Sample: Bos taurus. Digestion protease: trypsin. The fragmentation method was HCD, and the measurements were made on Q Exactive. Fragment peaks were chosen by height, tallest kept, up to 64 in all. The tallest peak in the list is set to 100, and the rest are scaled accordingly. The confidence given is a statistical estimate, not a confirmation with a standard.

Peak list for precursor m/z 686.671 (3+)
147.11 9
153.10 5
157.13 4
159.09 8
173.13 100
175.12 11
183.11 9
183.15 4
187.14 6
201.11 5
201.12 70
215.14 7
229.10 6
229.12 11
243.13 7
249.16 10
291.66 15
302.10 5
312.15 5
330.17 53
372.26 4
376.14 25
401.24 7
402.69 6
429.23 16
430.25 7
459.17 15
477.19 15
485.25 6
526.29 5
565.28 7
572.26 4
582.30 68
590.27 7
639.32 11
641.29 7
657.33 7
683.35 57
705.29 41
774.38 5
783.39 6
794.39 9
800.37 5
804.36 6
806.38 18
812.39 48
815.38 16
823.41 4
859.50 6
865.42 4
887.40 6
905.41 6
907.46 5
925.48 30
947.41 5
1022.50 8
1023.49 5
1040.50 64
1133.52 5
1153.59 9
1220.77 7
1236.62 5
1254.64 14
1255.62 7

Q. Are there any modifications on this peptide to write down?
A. Yes, this peptide carries oxidation on M7.

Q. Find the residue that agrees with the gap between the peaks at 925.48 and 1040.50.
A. Gap 115.02: aspartate (D), residue mass 115.03.

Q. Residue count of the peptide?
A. 17 residues long.

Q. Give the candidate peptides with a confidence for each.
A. TVEVPMM(ox)TLDLETPYFR
Assignment confidence: 90%
Close rivals: TVEVPM(ox)MTLDLETPYFR, probability 5%

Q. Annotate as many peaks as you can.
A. y_1 at 175.12 | y_3 at 485.25 | y_4 at 582.30 | y_4²⁺ at 291.66 | y_5 at 683.35 | y_6 at 812.39 | y_7 at 925.48 | y_8 at 1040.50 | y_9 at 1153.59 | y_10 at 1254.64 | y_13²⁺ at 815.38 | b_2 at 201.12 | b_3 at 330.17 | b_4 at 429.23 | b_5 at 526.29 | b_6 at 657.33 | b_7 at 804.36 | b_8 at 905.41 | b_10 at 1133.52 | y_4-NH3 at 565.28 | y_6-H2O at 794.39 | y_7-H2O at 907.46 | y_8-H2O at 1022.50 | y_8-NH3 at 1023.49 | y_10-H2O at 1236.62 | y_13-CH4SO²⁺ at 783.39 | y_13-H2O²⁺ at 806.38 | b_2-H2O at 183.11 | b_3-H2O at 312.15 | b_6-H2O at 639.32 | b_8-H2O at 887.40 | a_2 at 173.13 | a_4 at 401.24 | internal TL-CO at 187.14 | internal PM-CO at 201.11 | internal TL at 215.14 | internal PM at 229.10 | internal LE at 243.13 | internal PMM(ox) at 376.14 | internal PMM(ox)T at 477.19 | internal PMM(ox)TL at 590.27 | internal PMM(ox)TLD at 705.29

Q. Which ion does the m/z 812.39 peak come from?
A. It is y_6 at m/z 812.39: the last 6 residues (ETPYFR), charge 1+.

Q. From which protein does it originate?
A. Serpin A3-1 (SERPINA3-1, Q9TTE1), residues 232 to 248; it is shared, with other genes numbering 8.

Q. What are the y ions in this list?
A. y1, y3, y4, y5, y6, y7, y8, y9, y10 and y13.

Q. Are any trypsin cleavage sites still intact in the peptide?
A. None present.